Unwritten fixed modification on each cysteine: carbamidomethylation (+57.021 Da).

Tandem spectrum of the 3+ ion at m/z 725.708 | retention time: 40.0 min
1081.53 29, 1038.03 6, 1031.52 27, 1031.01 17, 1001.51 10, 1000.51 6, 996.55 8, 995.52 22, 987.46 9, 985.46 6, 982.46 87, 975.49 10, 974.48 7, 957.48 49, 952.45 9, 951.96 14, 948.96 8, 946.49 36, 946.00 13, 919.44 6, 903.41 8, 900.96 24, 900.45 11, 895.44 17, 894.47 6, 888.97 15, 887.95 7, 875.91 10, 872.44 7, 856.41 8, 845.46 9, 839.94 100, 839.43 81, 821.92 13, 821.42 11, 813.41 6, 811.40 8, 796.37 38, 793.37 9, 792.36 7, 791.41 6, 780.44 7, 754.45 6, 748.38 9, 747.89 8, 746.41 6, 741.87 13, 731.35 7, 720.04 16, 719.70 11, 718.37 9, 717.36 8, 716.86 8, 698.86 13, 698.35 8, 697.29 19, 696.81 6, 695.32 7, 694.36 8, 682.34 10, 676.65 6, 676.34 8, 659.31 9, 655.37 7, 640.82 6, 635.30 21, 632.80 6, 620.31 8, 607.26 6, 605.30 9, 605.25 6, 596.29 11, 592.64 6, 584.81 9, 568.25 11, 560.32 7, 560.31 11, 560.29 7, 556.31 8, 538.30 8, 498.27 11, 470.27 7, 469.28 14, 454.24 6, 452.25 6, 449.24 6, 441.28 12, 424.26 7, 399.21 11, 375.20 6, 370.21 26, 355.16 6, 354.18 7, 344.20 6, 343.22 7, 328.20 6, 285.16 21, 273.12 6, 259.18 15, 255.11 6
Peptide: NAVNVPVTVFHVSGEYAMIK (fairly confident)
Molecular formula: C99H155N25O28S | Cleavages seen: 5 of 19 | Protein: Delta-aminolevulinic acid dehydratase (hemB, A0AA94F0K1) | Location: 269-288 | Order taken from the database: N1-A2, P6-S13, G14-K20
Peak identities: b3 at 285.16; b4 at 399.21; a5 at 470.27; b5 at 498.27; y11-NH3++ at 632.80; y12-NH3++ at 682.34; p-H2O+++ at 719.70; p-NH3+++ at 720.04; y7 at 811.40; y15++ at 839.43; y15++ isotope at 839.94; y16++ at 888.97; y17++ at 946.00; y18++ at 995.52
Looks chimeric with: LGAQVSVVEFMDR [z=2] - b4 at 370.21; b5 at 469.28; b6 at 556.31; y5 at 697.29; b8 at 754.45; y6 at 796.37; y7 at 895.44; y8 at 982.46; y9 at 1081.53

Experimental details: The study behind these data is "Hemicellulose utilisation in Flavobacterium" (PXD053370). Biological source: Flavobacterium sp. F52. Experimental condition: material: whole cells; medium: minimal A medium with glucose. Digestion enzyme: trypsin. Analysis was carried out on Orbitrap Fusion.